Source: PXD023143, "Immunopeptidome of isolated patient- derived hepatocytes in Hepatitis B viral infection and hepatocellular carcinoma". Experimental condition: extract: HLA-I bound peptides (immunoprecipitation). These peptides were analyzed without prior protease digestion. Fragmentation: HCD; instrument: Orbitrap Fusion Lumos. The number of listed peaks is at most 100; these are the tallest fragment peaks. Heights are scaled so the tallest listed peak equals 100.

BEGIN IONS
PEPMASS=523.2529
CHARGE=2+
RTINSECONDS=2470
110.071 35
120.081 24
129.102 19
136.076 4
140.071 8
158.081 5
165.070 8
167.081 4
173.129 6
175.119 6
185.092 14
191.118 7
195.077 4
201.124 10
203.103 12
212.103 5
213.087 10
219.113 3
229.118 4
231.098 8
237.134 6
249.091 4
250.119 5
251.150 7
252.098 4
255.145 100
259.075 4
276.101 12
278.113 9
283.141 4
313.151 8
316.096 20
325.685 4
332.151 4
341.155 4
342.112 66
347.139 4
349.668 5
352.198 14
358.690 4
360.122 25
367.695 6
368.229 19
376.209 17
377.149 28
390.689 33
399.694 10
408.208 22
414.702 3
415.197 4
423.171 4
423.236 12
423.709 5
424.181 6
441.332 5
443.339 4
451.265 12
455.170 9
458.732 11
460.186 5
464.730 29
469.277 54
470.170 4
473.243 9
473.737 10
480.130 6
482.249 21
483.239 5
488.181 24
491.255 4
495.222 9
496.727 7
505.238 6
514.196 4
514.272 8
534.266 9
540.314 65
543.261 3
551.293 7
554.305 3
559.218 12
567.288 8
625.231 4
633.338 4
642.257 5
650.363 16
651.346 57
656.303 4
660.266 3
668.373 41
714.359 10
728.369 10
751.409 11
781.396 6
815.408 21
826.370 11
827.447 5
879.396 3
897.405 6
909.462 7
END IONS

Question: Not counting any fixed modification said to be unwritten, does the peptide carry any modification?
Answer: Yes, it bears oxidation on M3.

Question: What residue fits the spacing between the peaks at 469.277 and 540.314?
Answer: Subtraction gives 71.037, which matches the residue mass of alanine (A) (71.037).

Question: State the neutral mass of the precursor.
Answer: It comes to 1044.491 Da, via (m/z − 1.00728) × 2.

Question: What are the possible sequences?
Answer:
- ETM[Oxidation]QATIHV - very high

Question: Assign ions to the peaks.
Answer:
110.071,imm H
203.103,a2+
213.087,b2-H2O+
231.098,b2+
237.134,y2-H2O+
249.091,int(TM[Oxidation])
251.150,int(IH)
255.145,y2+
276.101,int(M[Oxidation]Q)
325.685,y6-H2O++
347.139,int(M[Oxidation]QA)
352.198,int(TIH)
360.122,b3-H2O+
368.229,y3+
376.209,y7-CH4SO++
377.149,int(TM[Oxidation]Q)
399.694,y7-NH3++
408.208,y7++
423.236,int(ATIH)
451.265,y4-H2O+
458.732,y8++
469.277,y4+
488.181,b4-H2O+
491.255,p-CH4SO++
540.314,y5+
559.218,b5-H2O+
650.363,y6-H2O+
651.346,y6-NH3+
660.266,b6-H2O+
668.373,y6+
751.409,y7-CH4SO+
815.408,y7+

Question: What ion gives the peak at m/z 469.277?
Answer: At m/z 469.277 the ion is y4+, which denotes the last 4 residues (TIHV), charge 1+.

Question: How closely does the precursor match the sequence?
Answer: The calculated value is m/z 523.2528, and the resulting error is +0.2 ppm.